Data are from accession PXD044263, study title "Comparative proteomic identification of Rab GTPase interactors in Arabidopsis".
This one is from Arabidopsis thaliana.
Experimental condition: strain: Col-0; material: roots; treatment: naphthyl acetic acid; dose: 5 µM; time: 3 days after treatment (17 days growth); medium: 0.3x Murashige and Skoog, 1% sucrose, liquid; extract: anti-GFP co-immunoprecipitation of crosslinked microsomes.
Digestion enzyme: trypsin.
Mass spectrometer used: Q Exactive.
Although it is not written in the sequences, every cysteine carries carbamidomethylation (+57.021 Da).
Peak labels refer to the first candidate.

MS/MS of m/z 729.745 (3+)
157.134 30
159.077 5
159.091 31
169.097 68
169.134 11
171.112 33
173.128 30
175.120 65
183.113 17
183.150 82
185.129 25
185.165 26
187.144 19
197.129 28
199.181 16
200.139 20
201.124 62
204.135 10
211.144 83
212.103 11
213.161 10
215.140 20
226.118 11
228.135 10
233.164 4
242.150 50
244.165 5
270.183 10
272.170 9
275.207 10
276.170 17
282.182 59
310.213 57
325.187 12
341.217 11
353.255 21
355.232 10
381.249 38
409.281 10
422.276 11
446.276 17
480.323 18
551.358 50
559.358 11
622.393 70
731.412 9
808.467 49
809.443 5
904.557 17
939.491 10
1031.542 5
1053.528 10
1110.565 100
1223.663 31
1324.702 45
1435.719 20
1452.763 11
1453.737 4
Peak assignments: 275.207 is y2 +KK; 422.276 is y3 +F; 808.467 is y7; 939.491 is y8 +M; 1053.528 is y9 +N; 1110.565 is y10 +G; 1223.663 is y11 +L; 1324.702 is y12 +T; 1452.763 is y13 +Q; 169.097 is b2 +AP; 282.182 is b3 +L; 381.249 is b4 +V; 480.323 is b5 +V; 551.358 is b6 +A; 622.393 is b7 +A; 1435.719 is y13-NH3; 353.255 is a4; 242.150 is internal VAA; 270.183 is internal VVA; 310.213 is internal PLV; 341.217 is internal VVAA; 409.281 is internal PLVV
Best candidate: APLVVAAIQTLGNMGESLFKK
Reliability: 99%
Calculated monoisotopic mass: 2186.2133 Da; Backbone bonds with an ion: 15 of 20; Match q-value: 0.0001; Neutral mass: 2186.213 Da; Residues the ladder does not order: A1-P2, G15-L18